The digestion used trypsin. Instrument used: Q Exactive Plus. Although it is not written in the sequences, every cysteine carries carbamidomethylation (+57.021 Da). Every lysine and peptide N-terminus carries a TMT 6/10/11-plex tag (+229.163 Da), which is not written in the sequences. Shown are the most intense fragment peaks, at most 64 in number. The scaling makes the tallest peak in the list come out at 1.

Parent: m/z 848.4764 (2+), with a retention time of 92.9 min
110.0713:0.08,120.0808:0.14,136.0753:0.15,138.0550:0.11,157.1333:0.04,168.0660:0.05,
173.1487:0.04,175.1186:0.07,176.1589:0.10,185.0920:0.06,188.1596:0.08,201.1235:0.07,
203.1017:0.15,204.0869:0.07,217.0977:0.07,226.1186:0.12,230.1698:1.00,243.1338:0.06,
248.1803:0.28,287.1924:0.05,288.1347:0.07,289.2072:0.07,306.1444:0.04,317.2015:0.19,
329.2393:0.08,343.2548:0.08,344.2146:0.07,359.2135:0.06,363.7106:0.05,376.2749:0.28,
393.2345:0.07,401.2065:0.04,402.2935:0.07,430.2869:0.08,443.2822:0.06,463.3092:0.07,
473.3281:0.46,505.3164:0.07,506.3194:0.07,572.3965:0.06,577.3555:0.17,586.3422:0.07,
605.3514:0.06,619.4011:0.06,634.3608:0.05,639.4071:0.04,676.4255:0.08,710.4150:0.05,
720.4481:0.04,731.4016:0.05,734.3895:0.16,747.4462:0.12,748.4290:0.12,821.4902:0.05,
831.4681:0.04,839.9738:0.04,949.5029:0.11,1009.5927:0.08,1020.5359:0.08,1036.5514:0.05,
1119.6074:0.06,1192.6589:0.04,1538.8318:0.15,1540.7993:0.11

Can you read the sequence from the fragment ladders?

Precursor neutral mass is 1694.938 Da (m/z 848.4764, charge state 2+).

Starting from water plus a proton (19.018), the y series reads from the C-terminus:
y1 376.2749: +357.2571 = K(+229.16)
y2 505.3164: +129.0415 = E
y3 634.3608: +129.0444 = E
y(n) 1020.5359: +386.1751 = a stretch of undetermined residues
y(n) 1119.6074: +99.0715 = V
Remaining mass between the last y ion and MH+: 576.34 = a stretch of undetermined residues

Starting from a proton (1.007), the b series reads from the N-terminus:
b1 317.2015: +316.1942 = S with the terminal +229.16
b2 430.2869: +113.0854 = L/I
b3 577.3555: +147.0686 = F
b4 676.4255: +99.0700 = V
b5 747.4462: +71.0207 = A
b7 949.5029: +202.0567 = a gap consistent with D + S

Joining the ladders at b 949.5029 and y 634.3608: 113.09 = L/I

These steps get as far as SLFVA<202.0567>LEEK, leaving the gaps open. L stands for leucine or isoleucine, which have the same mass.

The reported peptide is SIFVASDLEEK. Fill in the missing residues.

Gap 202.0567 -> SD (202.059)
The peptide's calculated mass is 1694.950 Da.

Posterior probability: 90%
Peak annotations:
imm. F	120.0808
cleaved tag	230.1698
a1	289.2072
b1	317.2015
y1	376.2749
a2	402.2935
b2	430.2869
y2	505.3164
b3	577.3555
y3	634.3608
b4	676.4255
b5	747.4462
parent-NH3^2	839.9738
b7	949.5029
y7	1020.5359
y8	1119.6074